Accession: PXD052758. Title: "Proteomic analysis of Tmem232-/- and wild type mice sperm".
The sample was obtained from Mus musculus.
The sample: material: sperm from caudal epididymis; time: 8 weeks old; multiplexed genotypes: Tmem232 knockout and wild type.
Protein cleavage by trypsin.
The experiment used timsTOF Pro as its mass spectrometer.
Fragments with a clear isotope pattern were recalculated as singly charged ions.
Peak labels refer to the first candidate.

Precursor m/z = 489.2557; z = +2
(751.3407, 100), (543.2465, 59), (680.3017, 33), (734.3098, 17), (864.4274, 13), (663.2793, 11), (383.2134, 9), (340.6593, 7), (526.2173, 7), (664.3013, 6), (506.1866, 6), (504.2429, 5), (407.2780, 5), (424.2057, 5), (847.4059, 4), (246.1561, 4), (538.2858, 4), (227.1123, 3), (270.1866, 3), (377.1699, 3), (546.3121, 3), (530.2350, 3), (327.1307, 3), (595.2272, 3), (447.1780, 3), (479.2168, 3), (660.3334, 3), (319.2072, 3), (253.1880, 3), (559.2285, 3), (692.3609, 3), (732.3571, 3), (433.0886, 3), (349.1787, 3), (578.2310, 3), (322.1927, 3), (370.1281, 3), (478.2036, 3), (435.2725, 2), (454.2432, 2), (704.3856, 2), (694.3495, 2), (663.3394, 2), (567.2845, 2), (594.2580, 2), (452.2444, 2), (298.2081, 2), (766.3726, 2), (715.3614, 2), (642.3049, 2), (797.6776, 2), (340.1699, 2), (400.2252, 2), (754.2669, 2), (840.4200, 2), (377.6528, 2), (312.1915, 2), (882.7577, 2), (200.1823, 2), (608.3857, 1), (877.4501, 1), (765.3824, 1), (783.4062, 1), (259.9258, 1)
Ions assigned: 246.1561: y2 +AR, 383.2134: y3 +H, 543.2465: y4 +C(+57.02), 680.3017: y5 +H, 340.6593: y5++, 751.3407: y6 +A, 864.4274: y7 +I, 298.2081: b3 +LIA, 435.2725: b4 +H, 732.3571: b6 +C(+57.02)H, 526.2173: y4-NH3, 663.2793: y5-NH3, 734.3098: y6-NH3, 847.4059: y7-NH3, 424.2057: y7-NH3++, 407.2780: a4
Assignment: LIAHC(+57.02)HAR - very strong, 99%
Modified residues: carbamidomethylation on C5 | Molecular formula: C41H68N16O10S | Explained intensity: 69% | Cleavages seen: 6 of 7 | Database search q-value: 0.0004 | Protein match: Aldo-keto reductase family 1 member A1 (Akr1a1, Q9JII6) | Position in protein: 196-203 | Protein's organism: Mus musculus | Residues whose order the peaks leave open: A7-R8